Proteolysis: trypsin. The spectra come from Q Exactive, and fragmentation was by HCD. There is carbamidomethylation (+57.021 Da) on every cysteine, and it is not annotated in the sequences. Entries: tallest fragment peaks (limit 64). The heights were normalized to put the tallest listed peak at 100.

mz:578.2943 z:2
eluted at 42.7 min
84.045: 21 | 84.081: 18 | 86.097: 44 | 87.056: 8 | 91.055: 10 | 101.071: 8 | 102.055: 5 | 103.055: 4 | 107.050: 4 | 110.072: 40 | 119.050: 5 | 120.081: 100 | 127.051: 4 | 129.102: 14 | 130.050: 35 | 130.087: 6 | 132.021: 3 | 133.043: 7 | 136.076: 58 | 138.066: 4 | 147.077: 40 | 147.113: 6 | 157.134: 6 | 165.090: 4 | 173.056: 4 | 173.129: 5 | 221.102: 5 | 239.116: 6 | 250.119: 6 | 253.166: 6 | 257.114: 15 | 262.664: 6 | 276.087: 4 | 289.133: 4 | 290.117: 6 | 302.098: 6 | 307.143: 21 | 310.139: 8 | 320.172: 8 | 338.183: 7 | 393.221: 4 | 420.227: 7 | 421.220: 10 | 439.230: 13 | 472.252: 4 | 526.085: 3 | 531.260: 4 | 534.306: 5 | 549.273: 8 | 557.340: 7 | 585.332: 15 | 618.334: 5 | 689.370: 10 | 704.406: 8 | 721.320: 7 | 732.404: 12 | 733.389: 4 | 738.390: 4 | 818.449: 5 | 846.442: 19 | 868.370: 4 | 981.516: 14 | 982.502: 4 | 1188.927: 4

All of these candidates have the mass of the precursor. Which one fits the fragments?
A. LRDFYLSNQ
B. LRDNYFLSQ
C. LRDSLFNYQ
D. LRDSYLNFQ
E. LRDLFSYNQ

Candidate C. Matched b and y ion counts: 1 for A, 1 for B, 6 for C, 2 for D and 2 for E.

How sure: 0.98
Peak labels: imm Q-NH3 = 84.05, imm L/I = 86.10, imm N = 87.06, imm Q = 101.07, imm F = 120.08, y1-NH3 = 130.05, imm Y = 136.08, y1 = 147.08, b2-NH3 = 253.17, y2 = 310.14, b4 = 472.25, a5 = 557.34, b5 = 585.33, a6 = 704.41, b6 = 732.40, a7 = 818.45, b7 = 846.44, y7-H2O = 868.37